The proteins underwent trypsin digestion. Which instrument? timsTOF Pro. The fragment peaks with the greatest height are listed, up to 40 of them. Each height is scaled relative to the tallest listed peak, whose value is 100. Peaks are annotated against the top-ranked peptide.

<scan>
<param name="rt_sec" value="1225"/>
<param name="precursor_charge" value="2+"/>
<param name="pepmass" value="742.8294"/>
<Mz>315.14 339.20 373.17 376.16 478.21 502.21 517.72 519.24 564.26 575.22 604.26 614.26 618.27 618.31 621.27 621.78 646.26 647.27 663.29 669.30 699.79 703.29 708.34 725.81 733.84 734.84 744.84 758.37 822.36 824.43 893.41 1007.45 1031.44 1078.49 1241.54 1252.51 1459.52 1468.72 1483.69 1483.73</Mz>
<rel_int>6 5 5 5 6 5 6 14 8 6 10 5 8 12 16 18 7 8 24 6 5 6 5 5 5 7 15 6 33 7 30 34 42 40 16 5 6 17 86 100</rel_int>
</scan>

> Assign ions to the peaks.
- 519.24: y4
- 618.31: y5 +V
- 822.36: y7 +GM[Oxidation]
- 893.41: y8 +A
- 1007.45: y9 +N
- 1078.49: y10 +A
- 1241.54: y11 +Y
- 621.27: y11++
- 478.21: b4
- 663.29: b6 +NA
- 502.21: y4-NH3
- 758.37: y7-CH4SO
- 575.22: b5-NH3
- 646.26: b6-NH3
- 703.29: b7-NH3
- 621.78: y11++ 13C

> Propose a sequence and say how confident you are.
{"GWYANAGM[Oxidation]VNEEK": "very high, 99%"}

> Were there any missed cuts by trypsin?
No missed cleavages.

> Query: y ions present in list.
y4, y5, y7, y8, y9, y10 and y11.

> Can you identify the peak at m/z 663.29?
mz=663.29; ion=b6; description=the first 6 residues (GWYANA), charge 1+